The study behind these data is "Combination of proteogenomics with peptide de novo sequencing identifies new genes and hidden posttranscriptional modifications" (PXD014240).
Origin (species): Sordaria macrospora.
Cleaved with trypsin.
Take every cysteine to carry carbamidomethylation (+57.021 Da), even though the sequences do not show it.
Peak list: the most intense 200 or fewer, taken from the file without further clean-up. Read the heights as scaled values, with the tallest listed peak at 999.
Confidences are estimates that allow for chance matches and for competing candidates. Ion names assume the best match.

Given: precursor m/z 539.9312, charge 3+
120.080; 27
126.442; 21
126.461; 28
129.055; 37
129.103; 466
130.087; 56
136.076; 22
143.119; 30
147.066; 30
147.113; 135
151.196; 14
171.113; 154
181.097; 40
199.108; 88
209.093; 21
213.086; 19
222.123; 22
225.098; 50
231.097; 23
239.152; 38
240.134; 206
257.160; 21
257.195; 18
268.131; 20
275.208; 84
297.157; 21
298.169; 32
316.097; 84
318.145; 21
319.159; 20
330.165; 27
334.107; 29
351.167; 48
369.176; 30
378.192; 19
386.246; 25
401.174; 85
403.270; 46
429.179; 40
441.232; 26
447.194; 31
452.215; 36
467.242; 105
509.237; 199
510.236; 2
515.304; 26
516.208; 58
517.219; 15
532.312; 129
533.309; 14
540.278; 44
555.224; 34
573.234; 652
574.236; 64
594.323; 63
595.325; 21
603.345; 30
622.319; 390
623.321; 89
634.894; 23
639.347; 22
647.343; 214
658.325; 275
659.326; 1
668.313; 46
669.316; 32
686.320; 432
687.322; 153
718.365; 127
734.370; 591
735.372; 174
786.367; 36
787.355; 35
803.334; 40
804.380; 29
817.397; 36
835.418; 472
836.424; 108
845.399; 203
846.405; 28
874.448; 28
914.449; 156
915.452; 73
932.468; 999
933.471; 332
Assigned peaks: 147.113 [y1], 275.208 [y2], 403.270 [y3], 532.312 [y4], 647.343 [y5], 734.370 [y6], 835.418 [y7], 932.468 [y8], 240.134 [b2], 369.176 [b3], 516.208 [b4], 573.234 [b5], 686.320 [b6], 129.103 [y1-18], 130.087 [y1-17], 257.195 [y2-18], 386.246 [y3-17], 817.397 [y7-18], 914.449 [y8-18], 222.123 [b2-18], 351.167 [b3-18], 452.215 [b4-64], 509.237 [b5-64], 555.224 [b5-18], 622.319 [b6-64], 668.313 [b6-18], 658.325 [a6], 143.119 [int. GL-28], 171.113 [int. GL], 181.097 [int. PT-18], 199.108 [int. PT], 257.160 [int. QK], 316.097 [int. EM(ox)G-18], 334.107 [int. EM(ox)G], 447.194 [int. EM(ox)GL], 510.236 [b5-64 13C], 574.236 [b5 13C], 623.321 [b6-64 13C], 659.326 [a6 13C], 669.316 [b6-18 13C], 687.322 [b6 13C], 735.372 [y6 13C], 836.424 [y7 13C], 915.452 [y8-18 13C], 933.471 [y8 13C]
ID: (pyro)-QKEM(ox)GLPTSDEQKK
Match confidence: 99%
Precursor mass error: +0.1 ppm; Explained intensity: 83%; Backbone bonds with an ion: 12 of 13; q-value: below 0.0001; Source protein: Nuclear movement protein nudC (SMACR_05775, A0A8S8ZL94); Taxon: Sordaria macrospora; Measured neutral mass: 1616.772 Da; Order taken from the database: Q1-K2